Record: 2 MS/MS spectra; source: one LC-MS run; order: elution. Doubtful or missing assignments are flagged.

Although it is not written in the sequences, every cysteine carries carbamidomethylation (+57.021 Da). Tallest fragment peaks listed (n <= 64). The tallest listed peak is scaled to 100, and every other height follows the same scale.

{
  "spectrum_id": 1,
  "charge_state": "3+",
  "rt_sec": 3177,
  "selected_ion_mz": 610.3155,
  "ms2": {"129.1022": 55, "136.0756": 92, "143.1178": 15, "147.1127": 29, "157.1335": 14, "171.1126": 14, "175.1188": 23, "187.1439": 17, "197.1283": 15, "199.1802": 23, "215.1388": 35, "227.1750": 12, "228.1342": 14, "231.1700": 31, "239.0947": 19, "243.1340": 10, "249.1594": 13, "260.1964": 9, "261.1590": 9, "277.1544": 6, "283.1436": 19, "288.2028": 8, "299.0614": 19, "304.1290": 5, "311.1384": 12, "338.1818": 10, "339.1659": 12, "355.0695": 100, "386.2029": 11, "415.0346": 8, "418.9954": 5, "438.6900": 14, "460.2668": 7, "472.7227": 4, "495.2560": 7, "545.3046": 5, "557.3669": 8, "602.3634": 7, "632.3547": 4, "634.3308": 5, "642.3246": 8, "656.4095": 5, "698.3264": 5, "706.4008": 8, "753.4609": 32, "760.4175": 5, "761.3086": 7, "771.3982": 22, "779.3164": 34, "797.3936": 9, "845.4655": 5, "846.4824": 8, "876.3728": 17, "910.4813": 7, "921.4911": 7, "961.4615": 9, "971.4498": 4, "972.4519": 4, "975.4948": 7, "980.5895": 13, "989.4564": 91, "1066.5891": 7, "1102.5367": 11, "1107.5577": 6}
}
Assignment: YGGNLPDAVGIPEEQLR selected as M+1 (low)
Observed mass: 1827.925 Da (M+1 peak)
Fragment ions:
136.08: imm(Y)
175.12: y(1)
288.20: y(2)
386.20: y(6)²⁺
545.30: y(4)
771.40: y(6)

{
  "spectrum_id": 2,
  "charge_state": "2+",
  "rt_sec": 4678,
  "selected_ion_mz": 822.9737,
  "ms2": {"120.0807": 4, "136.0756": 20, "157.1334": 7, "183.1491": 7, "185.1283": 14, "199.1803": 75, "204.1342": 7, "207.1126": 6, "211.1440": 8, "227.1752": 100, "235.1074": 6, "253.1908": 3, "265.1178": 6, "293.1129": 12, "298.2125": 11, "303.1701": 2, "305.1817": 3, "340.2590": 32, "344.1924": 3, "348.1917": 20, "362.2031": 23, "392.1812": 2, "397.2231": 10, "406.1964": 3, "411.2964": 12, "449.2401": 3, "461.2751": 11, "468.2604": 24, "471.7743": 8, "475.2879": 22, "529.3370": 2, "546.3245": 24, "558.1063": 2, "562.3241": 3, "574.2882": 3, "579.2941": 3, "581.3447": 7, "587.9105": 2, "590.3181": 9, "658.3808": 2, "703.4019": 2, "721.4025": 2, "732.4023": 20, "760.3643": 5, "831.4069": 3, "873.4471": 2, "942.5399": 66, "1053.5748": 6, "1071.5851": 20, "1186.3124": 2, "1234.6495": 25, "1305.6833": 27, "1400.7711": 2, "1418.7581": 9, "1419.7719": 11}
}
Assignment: IILAYEPIWAIGTGK (very high)
Calculated mass: 1643.9287 Da | Observed mass: 1643.933 Da
Fragment ions:
136.08: imm(Y)
157.13: LA-CO internal
183.15: PI-CO internal
185.13: LA internal
199.18: a(2)
204.13: y(2)
207.11: AY-CO internal
211.14: PI internal
227.18: b(2)
235.11: AY internal
265.12: YE-CO internal
293.11: YE internal
298.21: ILA internal
305.18: y(3)
340.26: b(3)
344.19: y(4)-H2O
348.19: LAY internal
362.20: y(4)
397.22: PIW internal
411.30: b(4)
461.28: ILAY internal
468.26: PIWA internal
471.77: y(9)²⁺
475.29: y(5)
546.32: y(6)
581.34: PIWAI internal
703.40: b(6)
732.40: y(7)
942.54: y(9)
1053.57: y(10)-H2O
1071.59: y(10)
1234.65: y(11)
1305.68: y(12)
1418.76: y(13)
1419.77: y(13) isotope

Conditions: Proteins were subjected to digestion with trypsin. What were the spectra measured on? Q Exactive HF.